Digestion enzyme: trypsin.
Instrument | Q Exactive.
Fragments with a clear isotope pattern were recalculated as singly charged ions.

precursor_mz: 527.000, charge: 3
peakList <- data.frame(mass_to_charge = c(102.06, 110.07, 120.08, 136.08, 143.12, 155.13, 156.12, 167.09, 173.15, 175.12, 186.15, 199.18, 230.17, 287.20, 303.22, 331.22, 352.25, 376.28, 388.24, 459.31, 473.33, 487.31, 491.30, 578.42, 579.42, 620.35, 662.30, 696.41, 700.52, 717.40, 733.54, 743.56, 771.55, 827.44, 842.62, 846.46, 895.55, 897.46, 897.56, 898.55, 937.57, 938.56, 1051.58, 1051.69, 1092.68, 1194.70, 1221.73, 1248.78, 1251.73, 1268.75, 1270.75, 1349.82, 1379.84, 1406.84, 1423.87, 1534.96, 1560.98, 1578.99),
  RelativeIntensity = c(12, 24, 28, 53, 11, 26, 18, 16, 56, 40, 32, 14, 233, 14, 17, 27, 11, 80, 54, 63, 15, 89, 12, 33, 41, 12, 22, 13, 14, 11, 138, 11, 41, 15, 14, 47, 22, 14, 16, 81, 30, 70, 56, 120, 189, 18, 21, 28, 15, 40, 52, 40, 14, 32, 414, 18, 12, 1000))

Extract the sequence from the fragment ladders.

The uncharged mass of the precursor at m/z 527.000 (3+) is 1577.978 Da.

Here is the y series, read from the C-terminus and starting from water plus a proton (19.018):
y1 376.28: +357.26 = K(+229.16)
y2 733.54: +357.26 = K(+229.16)
y? 1092.68: +359.14 = an unread stretch
y? 1248.78: +156.10 = a gap that could be R, or G + V
How far from the last y ion to MH+? 330.21 = T with the terminal +229.16

From a start of one proton (1.007), the b ions read from the N-terminal end:
b1 331.22: +330.21 = T with the terminal +229.16
b2 388.24: +57.02 = G
b3 487.31: +99.07 = V
b? 846.46: +359.15 = an unread stretch
What remains between the final b ion and the whole peptide (MH+, less water)? 714.51 = possibly K(+229.16) + K(+229.16)

From these steps alone: [TMT6plex]-TGV[359.15 Da]K[TMT6plex]K[TMT6plex].

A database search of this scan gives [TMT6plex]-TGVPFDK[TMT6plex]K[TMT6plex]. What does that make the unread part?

359.15 = PFD (calculated 359.148)
Calculated mass 1577.975 Da; observed 1577.978 Da.

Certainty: 0.98
Fragment matches: y1 +K[TMT6plex] = 376.28 | y2 +K[TMT6plex] = 733.54 | y5 +PFD = 1092.68 | y7 +GV = 1248.78 | b1 +[TMT6plex]-T = 331.22 | b2 +G = 388.24 | b3 +V = 487.31 | b6 +PFD = 846.46 | a1 = 303.22 | a3 = 459.31 | prec = 1578.99 | imm. F = 120.08 | tag ion = 230.17